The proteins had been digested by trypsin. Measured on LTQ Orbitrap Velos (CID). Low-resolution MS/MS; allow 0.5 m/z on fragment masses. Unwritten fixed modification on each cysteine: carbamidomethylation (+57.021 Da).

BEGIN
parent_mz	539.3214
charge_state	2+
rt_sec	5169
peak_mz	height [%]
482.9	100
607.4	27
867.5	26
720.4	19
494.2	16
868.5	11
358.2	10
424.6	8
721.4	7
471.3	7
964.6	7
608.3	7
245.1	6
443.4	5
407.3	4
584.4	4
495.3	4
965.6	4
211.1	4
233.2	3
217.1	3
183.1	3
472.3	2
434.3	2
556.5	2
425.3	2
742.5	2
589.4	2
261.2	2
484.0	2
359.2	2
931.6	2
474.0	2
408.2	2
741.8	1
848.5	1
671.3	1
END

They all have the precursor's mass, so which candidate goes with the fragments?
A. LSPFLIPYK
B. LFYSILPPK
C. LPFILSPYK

C

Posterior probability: 99%
Peak identities: 407.3 is y3 | 494.2 is y4 | 607.4 is y5 | 720.4 is y6 | 867.5 is y7 | 434.3 is y7²⁺ | 964.6 is y8 | 482.9 is y8²⁺ | 211.1 is b2 | 358.2 is b3 | 471.3 is b4 | 584.4 is b5 | 931.6 is b8 | 589.4 is y5-H2O | 425.3 is y7-H2O²⁺ | 183.1 is a2 | 443.4 is a4 | 556.5 is a5 | 359.2 is b3 isotope | 408.2 is y3 isotope | 472.3 is b4 isotope | 495.3 is y4 isotope | 608.3 is y5 isotope | 721.4 is y6 isotope | 868.5 is y7 isotope | 965.6 is y8 isotope